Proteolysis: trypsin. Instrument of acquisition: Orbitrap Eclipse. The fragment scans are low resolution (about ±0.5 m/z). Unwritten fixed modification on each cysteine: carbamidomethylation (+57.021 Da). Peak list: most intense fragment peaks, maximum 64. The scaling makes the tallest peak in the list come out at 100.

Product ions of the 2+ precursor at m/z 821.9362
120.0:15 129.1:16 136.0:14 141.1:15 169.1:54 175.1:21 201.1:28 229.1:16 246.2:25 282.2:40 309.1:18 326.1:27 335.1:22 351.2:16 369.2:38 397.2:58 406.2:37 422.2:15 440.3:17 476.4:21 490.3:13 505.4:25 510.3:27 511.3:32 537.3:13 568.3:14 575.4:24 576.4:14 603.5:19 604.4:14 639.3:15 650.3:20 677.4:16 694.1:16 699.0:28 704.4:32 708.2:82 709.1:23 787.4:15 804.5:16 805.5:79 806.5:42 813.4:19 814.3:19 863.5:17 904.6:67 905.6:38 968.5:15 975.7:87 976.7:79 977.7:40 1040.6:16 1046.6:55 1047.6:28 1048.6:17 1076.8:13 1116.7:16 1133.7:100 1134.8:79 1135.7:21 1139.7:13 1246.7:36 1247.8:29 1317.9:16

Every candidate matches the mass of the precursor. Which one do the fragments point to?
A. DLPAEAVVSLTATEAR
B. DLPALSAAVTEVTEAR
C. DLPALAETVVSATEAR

Selected: B, DLPALSAAVTEVTEAR. Looking at matched b and y ions, we get 10 for A, 17 for B and 11 for C.

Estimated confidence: 99%
Peak annotations: 175.1 (y1), 201.1 (a2), 229.1 (b2), 246.2 (y2), 326.1 (b3), 369.2 (a4), 397.2 (b4), 476.4 (y4), 510.3 (b5), 575.4 (y5), 704.4 (y6), 708.2 (y14++), 787.4 (y7-H2O), 805.5 (y7), 806.5 (y7 iso1), 904.6 (y8), 905.6 (y8 iso1), 975.7 (y9), 1040.6 (a11), 1046.6 (y10), 1047.6 (y10 iso1), 1133.7 (y11), 1134.8 (y11 iso1), 1139.7 (a12), 1246.7 (y12), 1247.8 (y12 iso1), 1317.9 (y13)